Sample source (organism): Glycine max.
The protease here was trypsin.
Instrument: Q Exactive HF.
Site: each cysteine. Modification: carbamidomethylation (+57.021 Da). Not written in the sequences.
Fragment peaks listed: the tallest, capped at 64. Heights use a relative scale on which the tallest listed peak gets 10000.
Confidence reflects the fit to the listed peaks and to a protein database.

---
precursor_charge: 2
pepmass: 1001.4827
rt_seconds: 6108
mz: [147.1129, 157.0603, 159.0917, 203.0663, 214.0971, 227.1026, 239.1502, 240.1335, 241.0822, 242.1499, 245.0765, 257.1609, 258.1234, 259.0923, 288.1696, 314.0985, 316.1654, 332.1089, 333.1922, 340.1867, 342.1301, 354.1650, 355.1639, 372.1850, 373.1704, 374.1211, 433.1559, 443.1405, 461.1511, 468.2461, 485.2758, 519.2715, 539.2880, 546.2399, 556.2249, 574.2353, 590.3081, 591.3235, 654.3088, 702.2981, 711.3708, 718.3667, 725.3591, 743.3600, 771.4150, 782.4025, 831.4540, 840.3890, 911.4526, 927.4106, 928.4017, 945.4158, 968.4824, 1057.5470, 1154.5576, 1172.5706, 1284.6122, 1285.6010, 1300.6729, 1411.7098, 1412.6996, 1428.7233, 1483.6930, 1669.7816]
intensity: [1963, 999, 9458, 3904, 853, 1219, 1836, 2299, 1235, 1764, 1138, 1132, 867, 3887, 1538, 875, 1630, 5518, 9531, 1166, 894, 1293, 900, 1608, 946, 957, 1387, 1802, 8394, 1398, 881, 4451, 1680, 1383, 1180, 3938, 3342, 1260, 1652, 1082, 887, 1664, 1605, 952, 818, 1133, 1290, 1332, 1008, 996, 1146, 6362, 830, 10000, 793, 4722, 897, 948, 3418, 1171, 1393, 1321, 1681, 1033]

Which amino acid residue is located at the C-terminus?
The residue is lysine (K).

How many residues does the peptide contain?
Peptide length = 16 residues.

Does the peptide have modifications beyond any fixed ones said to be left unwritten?
The answer is no.

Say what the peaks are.
y1: 147.1129
immonium W: 159.0917
b2: 203.0663
int. PE: 227.1026
int. EE-H2O: 241.0822
int. LQ: 242.1499
int. DE: 245.0765
int. QK: 257.1609
int. AW: 258.1234
int. EE: 259.0923
b3-H2O: 314.0985
y2-NH3: 316.1654
b3: 332.1089
y2: 333.1922
int. PEL: 340.1867
int. DPE: 342.1301
int. QKD: 372.1850
int. DEE: 374.1211
a4: 433.1559
b4-H2O: 443.1405
b4: 461.1511
int. PELQ: 468.2461
int. LQKD: 485.2758
y3: 519.2715
a5: 546.2399
b5-H2O: 556.2249
b5: 574.2353
y4: 590.3081
b6: 702.2981
y5: 718.3667
int. PELQAW: 725.3591
y12^2: 771.4150
y6: 831.4540
b8-H2O: 927.4106
b8: 945.4158
y8: 1057.5470
y9-H2O: 1154.5576
y9: 1172.5706
y10: 1300.6729
y11-NH3: 1411.7098
y11: 1428.7233
b13: 1483.6930
b14: 1669.7816

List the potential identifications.
SDEELQKDPELQAWWK
Conf.: high

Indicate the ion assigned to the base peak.
Peak m/z 1057.5470 -> y8: the last 8 residues (PELQAWWK), charge 1+.